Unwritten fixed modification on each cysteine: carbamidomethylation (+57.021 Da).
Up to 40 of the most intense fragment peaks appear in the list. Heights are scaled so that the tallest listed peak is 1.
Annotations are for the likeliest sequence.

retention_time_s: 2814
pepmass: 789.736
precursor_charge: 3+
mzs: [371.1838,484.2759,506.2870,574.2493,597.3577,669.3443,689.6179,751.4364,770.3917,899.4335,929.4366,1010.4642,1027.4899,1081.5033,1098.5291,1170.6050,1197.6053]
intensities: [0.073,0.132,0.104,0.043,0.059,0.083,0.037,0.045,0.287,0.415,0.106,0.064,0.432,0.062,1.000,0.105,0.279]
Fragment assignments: 669.34 is y5, 770.39 is y6, 899.43 is y7, 1027.49 is y8, 1098.53 is y9, 1197.61 is y10, 484.28 is b4, 597.36 is b5, 1170.61 is b11, 1010.46 is y8-NH3, 1081.50 is y9-NH3, 751.44 is b7-H2O
Putative peptide: LIQEITASANEVAQETYSLMR (prob. 90%)
PTMs: none; Chemical formula: C101H167N27O36S; Theoretical neutral mass: 2366.1788 Da; Matched intensity: 89%; Cleavages seen: 8 of 20; Observed mass: 2366.186 Da

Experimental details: This sample is of Arabidopsis thaliana origin. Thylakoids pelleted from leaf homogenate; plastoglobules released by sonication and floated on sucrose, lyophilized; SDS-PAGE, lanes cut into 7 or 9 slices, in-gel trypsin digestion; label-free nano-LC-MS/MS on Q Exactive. Conditions of this sample: strain: Col-0; time: 2.5 weeks growth; medium: soil, 16 hour photoperiod. The enzyme used for digestion was trypsin. Spectra from Q Exactive.